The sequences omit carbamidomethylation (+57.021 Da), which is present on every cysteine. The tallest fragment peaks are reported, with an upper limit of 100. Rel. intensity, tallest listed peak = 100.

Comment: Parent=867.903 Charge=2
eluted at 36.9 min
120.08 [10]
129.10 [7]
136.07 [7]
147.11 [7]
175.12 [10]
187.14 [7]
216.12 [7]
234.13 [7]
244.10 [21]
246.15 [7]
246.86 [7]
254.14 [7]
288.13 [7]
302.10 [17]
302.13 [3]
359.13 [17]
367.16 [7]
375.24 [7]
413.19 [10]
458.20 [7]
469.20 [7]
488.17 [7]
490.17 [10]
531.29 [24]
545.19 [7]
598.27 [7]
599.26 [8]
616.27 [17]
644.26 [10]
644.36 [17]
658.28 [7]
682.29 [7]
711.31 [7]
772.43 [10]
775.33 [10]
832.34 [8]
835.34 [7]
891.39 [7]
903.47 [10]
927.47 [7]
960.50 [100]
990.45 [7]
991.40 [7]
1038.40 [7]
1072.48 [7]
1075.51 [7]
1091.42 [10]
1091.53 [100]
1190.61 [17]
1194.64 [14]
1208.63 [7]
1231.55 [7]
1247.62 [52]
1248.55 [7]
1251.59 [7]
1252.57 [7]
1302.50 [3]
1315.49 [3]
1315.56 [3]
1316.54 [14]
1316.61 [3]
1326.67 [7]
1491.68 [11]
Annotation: y1+ +R = 175.12 | y2+ +A = 246.15 | y5+ +GEV = 531.29 | y6+ +I = 644.36 | y7+ +Q = 772.43 | y8+ +M = 903.47 | y9+ +G = 960.50 | y10+ +M = 1091.53 | y11+ +V = 1190.61 | y12+ +G = 1247.62 | y14+ +DE = 1491.68 | b3+ +GWD = 359.13 | b4+ +E = 488.17 | b5+ +G = 545.19 | b6+ +V = 644.26 | b8+ +MG = 832.34 | b10+ +MQ = 1091.42 | a2+ = 216.12 | a6+ = 616.27 | internal DEG = 302.10
Shortlist:
- GWDEGVMGMQIGEVAR, near certain
Modified residues: none; Formula: C73H115N21O24S2; Calculated mass: 1733.7865 Da; Cleavages seen: 12 of 15; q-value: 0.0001; Protein's organism: Actinidia chinensis; Precursor neutral mass: 1733.791 Da; Residues whose order the peaks leave open: G1-W2, G12-V14

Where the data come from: The sample originates from Actinidia chinensis. The protease used was trypsin. The experiment used TripleTOF 6600 as its mass spectrometer.